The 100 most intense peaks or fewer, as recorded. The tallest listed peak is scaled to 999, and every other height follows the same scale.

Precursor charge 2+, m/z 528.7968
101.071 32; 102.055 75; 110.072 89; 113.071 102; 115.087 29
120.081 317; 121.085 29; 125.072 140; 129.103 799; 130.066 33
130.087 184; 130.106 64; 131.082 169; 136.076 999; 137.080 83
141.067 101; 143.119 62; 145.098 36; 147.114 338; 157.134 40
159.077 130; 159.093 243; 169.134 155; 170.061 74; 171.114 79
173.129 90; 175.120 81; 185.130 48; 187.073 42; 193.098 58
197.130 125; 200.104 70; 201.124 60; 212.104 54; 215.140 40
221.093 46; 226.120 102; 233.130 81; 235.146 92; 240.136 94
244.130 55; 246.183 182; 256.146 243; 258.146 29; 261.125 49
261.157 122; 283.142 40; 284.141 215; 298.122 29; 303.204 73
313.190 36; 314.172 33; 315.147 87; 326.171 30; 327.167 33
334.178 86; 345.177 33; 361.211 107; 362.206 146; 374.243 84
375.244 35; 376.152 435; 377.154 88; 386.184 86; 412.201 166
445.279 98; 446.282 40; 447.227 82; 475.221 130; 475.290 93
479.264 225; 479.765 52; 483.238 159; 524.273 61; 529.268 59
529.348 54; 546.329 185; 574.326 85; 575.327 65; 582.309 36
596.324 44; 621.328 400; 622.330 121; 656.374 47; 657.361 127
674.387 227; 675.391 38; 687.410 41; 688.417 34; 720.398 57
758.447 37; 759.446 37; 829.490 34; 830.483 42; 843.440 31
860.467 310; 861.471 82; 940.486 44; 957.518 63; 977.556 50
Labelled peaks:
mz,ion
147.11,y1 +K
261.16,y2 +N
362.21,y3 +T
475.29,y4 +L
546.33,y5 +A
674.39,y6 +Q
860.47,y7 +W
957.52,y8 +P
479.26,y8^2
197.13,b2 +VP
582.31,b5 +WQA
129.10,y1-H2O
130.09,y1-NH3
244.13,y2-NH3
345.18,y3-NH3
656.37,y6-H2O
657.36,y6-NH3
843.44,y7-NH3
940.49,y8-NH3
169.13,a2
313.19,internal QAL
386.18,internal WQA
412.20,internal PWQ
483.24,internal PWQA
596.32,internal PWQAL
101.07,immonium Q
159.09,immonium W
130.11,y1-H2O 13C
479.77,y8^2 13C
675.39,y6 13C
861.47,y7 13C
Match: VPWQALTNK, secure, 99%
PTMs: none
Formula: C49H77N13O13
Theoretical neutral mass: 1055.5764 Da
Mass error: +2.5 ppm
Matched intensity: 38%
Neutral mass: 1055.579 Da

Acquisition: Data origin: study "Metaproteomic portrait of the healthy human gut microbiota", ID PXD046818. Experimental condition: organism: human gut metagenome; material: feces; clinical group: healthy. The digesting enzyme was trypsin. Fragmentation was carried out by HCD, with orbitrap as the instrument.